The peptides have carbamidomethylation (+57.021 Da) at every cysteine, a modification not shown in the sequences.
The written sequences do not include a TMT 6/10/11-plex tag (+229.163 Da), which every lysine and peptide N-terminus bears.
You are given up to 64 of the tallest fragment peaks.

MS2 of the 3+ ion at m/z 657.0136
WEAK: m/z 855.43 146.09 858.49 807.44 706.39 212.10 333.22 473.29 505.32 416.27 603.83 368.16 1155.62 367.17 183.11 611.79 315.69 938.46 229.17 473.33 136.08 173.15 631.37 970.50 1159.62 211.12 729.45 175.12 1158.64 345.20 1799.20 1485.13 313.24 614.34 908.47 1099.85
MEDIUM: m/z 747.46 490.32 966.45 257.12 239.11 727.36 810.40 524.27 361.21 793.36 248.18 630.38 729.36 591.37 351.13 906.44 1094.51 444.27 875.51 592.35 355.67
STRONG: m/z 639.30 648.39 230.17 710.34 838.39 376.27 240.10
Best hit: MYDAQQQQVGTNK
Confidence: confident
PTMs: only the fixed ones; Formula: C78[13C]8H139N21[15N]2O27S; Mass error: +2.5 ppm; Explained intensity: 70%; Bond coverage: 12 of 12; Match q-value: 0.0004; Protein's organism: Homo sapiens; Observed mass: 1968.019 Da; Residues the ladder does not order: none
Explained peaks: 136.08 Imm-Y, 230.17 cleaved tag, 257.12 internal QQ, 315.69 y4-H2O 2+, 333.22 a1, 361.21 b1, 376.27 y1, 473.29 y2-NH3, 490.32 y2, 524.27 b2, 591.37 y3, 630.38 y4-H2O, 639.30 b3, 648.39 y4, 710.34 b4, 729.45 y5-H2O, 747.46 y5, 810.40 a5, 838.39 b5, 858.49 y6-NH3, 875.51 y6, 938.46 a6, 966.45 b6, 1094.51 b7

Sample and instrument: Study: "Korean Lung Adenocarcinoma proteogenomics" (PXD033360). Sample: Homo sapiens. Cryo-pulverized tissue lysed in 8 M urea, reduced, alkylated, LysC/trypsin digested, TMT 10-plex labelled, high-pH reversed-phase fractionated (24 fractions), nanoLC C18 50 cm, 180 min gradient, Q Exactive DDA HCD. Sample details: material: lung tissue; clinical group: never-smoker lung adenocarcinoma without EGFR or ALK alteration; extract: tryptic peptides, high-pH reversed-phase fraction, global proteome; fraction: 17. Digestion enzyme: trypsin. The instrument in this experiment was Q Exactive; ions were fragmented by HCD.